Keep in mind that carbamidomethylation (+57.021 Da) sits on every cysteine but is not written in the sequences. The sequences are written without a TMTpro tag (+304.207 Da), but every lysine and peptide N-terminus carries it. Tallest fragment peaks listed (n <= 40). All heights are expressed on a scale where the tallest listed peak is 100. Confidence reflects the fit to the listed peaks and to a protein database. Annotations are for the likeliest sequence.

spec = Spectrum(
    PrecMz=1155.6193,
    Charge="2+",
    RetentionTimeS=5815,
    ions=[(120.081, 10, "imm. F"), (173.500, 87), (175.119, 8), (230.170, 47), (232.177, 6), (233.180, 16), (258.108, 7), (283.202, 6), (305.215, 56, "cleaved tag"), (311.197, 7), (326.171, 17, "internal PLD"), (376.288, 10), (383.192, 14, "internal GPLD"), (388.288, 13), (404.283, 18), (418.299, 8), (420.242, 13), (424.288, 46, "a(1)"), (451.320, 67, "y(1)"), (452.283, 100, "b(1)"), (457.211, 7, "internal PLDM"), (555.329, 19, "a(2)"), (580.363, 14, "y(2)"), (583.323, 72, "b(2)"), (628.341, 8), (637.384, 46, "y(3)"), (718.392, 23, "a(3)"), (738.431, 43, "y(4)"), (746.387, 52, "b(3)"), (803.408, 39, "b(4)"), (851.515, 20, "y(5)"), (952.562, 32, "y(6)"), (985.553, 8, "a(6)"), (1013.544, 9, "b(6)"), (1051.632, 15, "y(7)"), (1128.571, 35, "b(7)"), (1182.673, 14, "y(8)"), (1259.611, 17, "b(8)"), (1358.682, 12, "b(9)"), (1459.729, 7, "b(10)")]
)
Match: FMYGPLDMVTLTGEK
Match confidence: confident
PTMs: only the fixed ones
Chemical formula: C93[13C]14H170N18[15N]4O29S2
Precursor error: -2.4 ppm
Explained intensity: 76%
Bond coverage: 13 of 14
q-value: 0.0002
Protein: Phosphatidylinositol transfer protein, membrane-associated 2 (Pitpnm2, A0A8I6AUE0)
Residues: 1060-1074
Neutral mass: 2309.224 Da

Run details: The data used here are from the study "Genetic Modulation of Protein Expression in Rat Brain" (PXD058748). The material is from Rattus norvegicus. The peptides result from digestion with trypsin. MS instrument: Orbitrap Fusion | fragmentation: HCD.